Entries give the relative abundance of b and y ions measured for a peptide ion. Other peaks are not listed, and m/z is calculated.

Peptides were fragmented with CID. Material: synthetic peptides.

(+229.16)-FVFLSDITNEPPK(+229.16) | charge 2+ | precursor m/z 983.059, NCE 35
376.276 = 662 = y1;
377.239 = 373 = b1;
473.328 = 193 = y2;
476.307 = 193 = b2;
570.381 = 999 = y3;
571.816 = 831 = y8 2+;
623.375 = 241 = b3;
671.874 = 24 = y10 2+;
699.424 = 96 = y4;
736.460 = 193 = b4;
745.409 = 12 = y11 2+;
813.467 = 84 = y5;
823.492 = 84 = b5;
914.514 = 169 = y6;
938.518 = 349 = b6;
1027.599 = 120 = y7;
1051.603 = 120 = b7;
1142.625 = 48 = y8;
1152.650 = 60 = b8;
1229.657 = 96 = y9;
1266.693 = 48 = b9;
1342.742 = 24 = y10;
1395.736 = 217 = b10;
1489.810 = 24 = y11;
1492.788 = 72 = b11;
1589.841 = 36 = b12

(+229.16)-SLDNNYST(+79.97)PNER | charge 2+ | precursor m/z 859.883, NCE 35
304.162 = 30 = y2;
317.202 = 10 = b1;
430.286 = 20 = b2;
473.687 = 20 = y7 2+;
515.257 = 999 = y4;
530.708 = 20 = y8 2+;
545.313 = 330 = b3;
659.356 = 50 = b4;
696.271 = 40 = y5;
701.785 = 20 = y11 2+;
773.399 = 70 = b5;
783.303 = 40 = y6;
936.462 = 80 = b6;
946.367 = 30 = y7;
1023.494 = 60 = b7;
1060.410 = 60 = y8;
1174.453 = 150 = y9;
1204.508 = 10 = b8;
1289.479 = 10 = y10;
1544.647 = 30 = b11

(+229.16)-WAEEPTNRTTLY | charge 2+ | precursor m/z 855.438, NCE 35
295.165 = 10 = y2;
416.250 = 250 = b1;
487.287 = 200 = b2;
607.312 = 160 = b8 2+;
616.329 = 559 = b3;
653.362 = 40 = y5;
657.836 = 50 = b9 2+;
708.359 = 250 = b10 2+;
745.372 = 949 = b4;
764.901 = 470 = b11 2+;
767.405 = 40 = y6;
842.425 = 20 = b5;
868.452 = 20 = y7;
943.472 = 70 = b6;
965.505 = 999 = y8;
1057.515 = 80 = b7;
1094.548 = 370 = y9;
1223.590 = 210 = y10;
1294.627 = 440 = y11;
1415.712 = 10 = b10

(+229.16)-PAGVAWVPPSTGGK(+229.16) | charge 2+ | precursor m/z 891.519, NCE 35
376.276 = 20 = y1;
398.260 = 30 = b2;
455.282 = 60 = b3;
490.319 = 20 = y3;
554.350 = 120 = b4;
591.366 = 20 = y4;
625.387 = 180 = b5;
678.398 = 60 = y5;
775.451 = 50 = y6;
811.466 = 380 = b6;
872.504 = 999 = y7;
910.535 = 559 = b7;
971.572 = 140 = y8;
1157.652 = 80 = y9;
1228.689 = 80 = y10;
1384.779 = 20 = y12

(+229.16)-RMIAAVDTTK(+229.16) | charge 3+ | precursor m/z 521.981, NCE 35
188.642 = 10 = y1 2+;
193.639 = 10 = b1 2+;
259.160 = 20 = b2 2+;
315.702 = 30 = b3 2+;
351.220 = 60 = b4 2+;
376.276 = 310 = y1;
386.271 = 160 = b1;
436.273 = 280 = b6 2+;
467.774 = 20 = y7 2+;
477.323 = 290 = y2;
493.786 = 999 = b7 2+;
517.312 = 10 = b2;
544.310 = 100 = b8 2+;
578.371 = 639 = y3;
589.836 = 10 = y9 2+;
594.834 = 90 = b9 2+;
630.396 = 10 = b3;
693.398 = 260 = y4;
701.433 = 30 = b4;
772.470 = 100 = b5;
792.466 = 40 = y5;
863.504 = 20 = y6;
871.539 = 30 = b6;
986.565 = 30 = b7

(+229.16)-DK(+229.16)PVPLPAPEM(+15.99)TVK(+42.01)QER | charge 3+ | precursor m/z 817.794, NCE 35
304.162 = 10 = y2;
345.197 = 120 = b1;
351.201 = 10 = y5 2+;
351.731 = 50 = b2 2+;
400.258 = 50 = b3 2+;
432.220 = 40 = y3;
449.792 = 400 = b4 2+;
475.242 = 10 = y7 2+;
498.318 = 190 = b5 2+;
554.860 = 999 = b6 2+;
588.290 = 549 = y9 2+;
602.326 = 110 = y4;
603.387 = 120 = b7 2+;
623.808 = 20 = y10 2+;
638.905 = 629 = b8 2+;
672.335 = 450 = y11 2+;
687.431 = 10 = b9 2+;
701.394 = 60 = y5;
702.455 = 70 = b2;
728.877 = 20 = y12 2+;
751.953 = 60 = b10 2+;
777.403 = 150 = y13 2+;
799.508 = 90 = b3;
802.442 = 90 = y6;
875.464 = 30 = y15 2+;
898.576 = 250 = b4;
925.529 = 60 = b13 2+;
949.477 = 80 = y7;
995.629 = 20 = b5;
1010.581 = 30 = b14 2+;
1054.093 = 170 = y16 2+;
1074.611 = 30 = b15 2+;
1078.520 = 20 = y8;
1108.713 = 410 = b6;
1139.132 = 80 = b16 2+;
1175.573 = 290 = y9;
1246.610 = 40 = y10;
1276.803 = 140 = b8;
1343.662 = 250 = y11;
1553.799 = 40 = y13

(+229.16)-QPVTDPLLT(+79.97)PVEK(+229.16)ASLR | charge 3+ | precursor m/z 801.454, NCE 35
358.229 = 140 = b1;
375.235 = 10 = y3;
402.269 = 50 = y5 2+;
446.272 = 30 = y4;
455.282 = 10 = b2;
466.790 = 40 = y6 2+;
516.324 = 10 = y7 2+;
554.350 = 30 = b3;
564.851 = 919 = y8 2+;
655.398 = 40 = b4;
711.900 = 40 = y10 2+;
768.442 = 589 = y11 2+;
770.425 = 999 = b5;
816.968 = 659 = y12 2+;
867.477 = 20 = b6;
874.481 = 10 = y13 2+;
932.573 = 30 = y6;
974.539 = 280 = y15 2+;
979.044 = 20 = b13 2+;
980.561 = 60 = b7;
1014.563 = 50 = b14 2+;
1023.066 = 170 = y16 2+;
1031.641 = 20 = y7;
1058.079 = 10 = b15 2+;
1093.646 = 40 = b8;
1114.621 = 50 = b16 2+;
1128.694 = 130 = y8;
1274.660 = 10 = b9;
1371.712 = 20 = b10